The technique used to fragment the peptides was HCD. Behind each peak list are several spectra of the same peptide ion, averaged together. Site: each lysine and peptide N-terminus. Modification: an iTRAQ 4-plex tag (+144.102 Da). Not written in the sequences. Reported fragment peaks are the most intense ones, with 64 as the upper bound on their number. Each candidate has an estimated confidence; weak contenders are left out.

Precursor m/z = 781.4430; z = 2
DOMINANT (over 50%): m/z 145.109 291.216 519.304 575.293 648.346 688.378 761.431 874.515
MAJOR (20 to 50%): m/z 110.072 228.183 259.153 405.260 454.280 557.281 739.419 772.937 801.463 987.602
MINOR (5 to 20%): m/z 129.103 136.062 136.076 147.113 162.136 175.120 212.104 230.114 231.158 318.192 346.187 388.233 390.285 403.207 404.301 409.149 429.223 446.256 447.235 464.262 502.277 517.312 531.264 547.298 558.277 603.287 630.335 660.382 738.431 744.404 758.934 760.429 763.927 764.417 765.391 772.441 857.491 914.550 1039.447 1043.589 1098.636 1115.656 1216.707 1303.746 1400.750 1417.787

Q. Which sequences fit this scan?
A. NSTQIIIENNK
Confidence: very strong

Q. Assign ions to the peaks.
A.
m/z 145.109: intact tag
m/z 212.104: internal-TQ-H2O
m/z 230.114: internal-TQ
m/z 231.158: a1
m/z 259.153: b1
m/z 291.216: y1
m/z 318.192: a2
m/z 346.187: b2
m/z 388.233: y2-NH3
m/z 405.260: y2
m/z 429.223: b3-H2O
m/z 447.235: b3
m/z 502.277: y3-NH3
m/z 519.304: y3
m/z 547.298: a4
m/z 557.281: b4-H2O
m/z 558.277: b4-H2O iso1
m/z 575.293: b4
m/z 630.335: y4-H2O
m/z 648.346: y4
m/z 660.382: a5
m/z 688.378: b5
m/z 744.404: y5-NH3
m/z 761.431: y5
m/z 772.441: p-H2O++
m/z 772.937: p-NH3++
m/z 801.463: b6
m/z 857.491: y6-NH3
m/z 874.515: y6
m/z 914.550: b7
m/z 987.602: y7
m/z 1043.589: b8
m/z 1098.636: y8-NH3
m/z 1115.656: y8
m/z 1216.707: y9
m/z 1303.746: y10

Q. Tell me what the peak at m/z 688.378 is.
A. mz=688.378; ion=b5; description=the first 5 residues (NSTQI), charge 1+

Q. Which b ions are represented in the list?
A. b1, b2, b3, b4, b5, b6, b7 and b8.

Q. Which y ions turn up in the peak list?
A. y1, y2, y3, y4, y5, y6, y7, y8, y9 and y10.